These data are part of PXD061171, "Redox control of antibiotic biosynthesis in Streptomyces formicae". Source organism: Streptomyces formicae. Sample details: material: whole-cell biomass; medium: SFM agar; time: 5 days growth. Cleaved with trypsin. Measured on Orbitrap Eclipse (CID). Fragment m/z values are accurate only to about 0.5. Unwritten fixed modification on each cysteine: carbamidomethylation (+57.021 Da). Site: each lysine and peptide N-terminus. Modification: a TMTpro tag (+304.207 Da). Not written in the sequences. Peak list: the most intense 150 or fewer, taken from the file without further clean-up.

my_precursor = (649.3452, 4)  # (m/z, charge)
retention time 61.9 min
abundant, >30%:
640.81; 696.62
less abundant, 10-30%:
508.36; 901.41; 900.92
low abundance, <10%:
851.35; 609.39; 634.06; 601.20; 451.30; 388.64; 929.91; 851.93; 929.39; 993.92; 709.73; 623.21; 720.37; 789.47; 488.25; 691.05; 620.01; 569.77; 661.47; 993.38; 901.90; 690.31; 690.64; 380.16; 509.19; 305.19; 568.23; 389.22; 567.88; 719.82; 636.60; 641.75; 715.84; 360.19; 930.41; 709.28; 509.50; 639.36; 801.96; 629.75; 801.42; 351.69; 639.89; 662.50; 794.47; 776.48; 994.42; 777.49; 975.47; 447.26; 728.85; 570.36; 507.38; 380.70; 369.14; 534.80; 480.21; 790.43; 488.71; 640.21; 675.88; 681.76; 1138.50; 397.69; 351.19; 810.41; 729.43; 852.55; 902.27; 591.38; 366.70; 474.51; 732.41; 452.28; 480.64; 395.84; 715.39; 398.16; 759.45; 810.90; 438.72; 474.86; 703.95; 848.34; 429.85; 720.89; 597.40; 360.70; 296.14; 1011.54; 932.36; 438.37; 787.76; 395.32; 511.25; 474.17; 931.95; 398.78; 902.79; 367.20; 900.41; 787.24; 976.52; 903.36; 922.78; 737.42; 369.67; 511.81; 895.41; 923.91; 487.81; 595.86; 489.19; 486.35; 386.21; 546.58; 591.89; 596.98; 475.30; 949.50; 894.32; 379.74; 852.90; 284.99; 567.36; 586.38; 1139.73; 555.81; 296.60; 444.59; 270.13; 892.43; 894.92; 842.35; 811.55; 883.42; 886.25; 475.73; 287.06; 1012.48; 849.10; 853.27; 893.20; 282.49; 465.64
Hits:
* AAVDAGWYPHSNQVGQTGK - 0.99
Calculated mass: 2593.3534 Da; Error: -0.7 ppm; Bonds covered: 8 of 18; Protein's organism: Streptomyces formicae; Order not fixed by the main ion series: A1-D4, A5-G6, W7-Q13
Fragment ions: 305.19 = y_3^2 | 451.30 = y_1 | 452.28 = y_1 iso1 | 508.36 = y_2 | 509.19 = y_2 iso1 | 609.39 = y_3 | 661.47 = b_4 | 662.50 = b_4 iso1 | 789.47 = b_6 | 790.43 = b_6 iso1 | 851.35 = b_13^2 | 901.41 = b_14^2 | 929.39 = b_15^2